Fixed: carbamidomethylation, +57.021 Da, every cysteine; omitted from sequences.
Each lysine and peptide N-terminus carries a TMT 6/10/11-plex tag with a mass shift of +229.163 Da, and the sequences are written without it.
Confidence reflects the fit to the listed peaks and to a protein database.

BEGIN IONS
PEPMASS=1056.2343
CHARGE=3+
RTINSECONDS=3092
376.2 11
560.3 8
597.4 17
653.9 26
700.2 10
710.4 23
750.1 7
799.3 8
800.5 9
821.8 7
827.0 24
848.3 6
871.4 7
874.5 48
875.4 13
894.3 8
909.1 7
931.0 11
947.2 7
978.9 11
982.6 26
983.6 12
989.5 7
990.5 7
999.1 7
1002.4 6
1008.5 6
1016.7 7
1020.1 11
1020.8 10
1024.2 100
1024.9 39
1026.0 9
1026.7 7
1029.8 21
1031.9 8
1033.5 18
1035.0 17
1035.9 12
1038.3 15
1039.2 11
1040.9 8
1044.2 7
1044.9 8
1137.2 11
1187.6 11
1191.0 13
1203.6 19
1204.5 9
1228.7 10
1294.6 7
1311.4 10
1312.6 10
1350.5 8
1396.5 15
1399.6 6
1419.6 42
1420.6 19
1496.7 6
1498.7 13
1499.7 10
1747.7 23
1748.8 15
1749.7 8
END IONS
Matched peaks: 376.2 y1; 894.3 y5; 1203.6 y8; 1350.5 y9; 1747.7 y12; 874.5 y12^2; 931.0 y13^2; 848.3 b6; 1008.5 b7; 597.4 b9^2; 653.9 b10^2; 1419.6 b11; 710.4 b11^2; 909.1 b14^2; 982.6 b15^2; 1137.2 b18^2; 1396.5 b22^2; 1498.7 b12-H2O; 1204.5 y8+i; 1420.6 b11+i; 1499.7 b12-H2O+i; 1748.8 y12+i
Peptide candidates:
1. HEPVGVCGQIIPWNFPLVM(+15.99)QGWK	90%
PTMs: oxidation on M19 | Monoisotopic mass: 3165.6662 Da | Mass error: +4.7 ppm | Protein match: Aldehyde dehydrogenase X, mitochondrial (ALDH1B1, P30837) | Residues the ladder does not order: H1-V6, G8-Q9, P12-N14, P16-V18, M19-W22

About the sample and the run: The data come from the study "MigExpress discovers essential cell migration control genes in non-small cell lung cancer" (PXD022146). The specimen is from Homo sapiens. Recorded for this sample: material: cultured cells (cell lysate); medium: RPMI with 10% FBS. The protease used was trypsin. Instrument: Orbitrap Fusion Lumos, CID. Fragment m/z values are accurate only to about 0.5.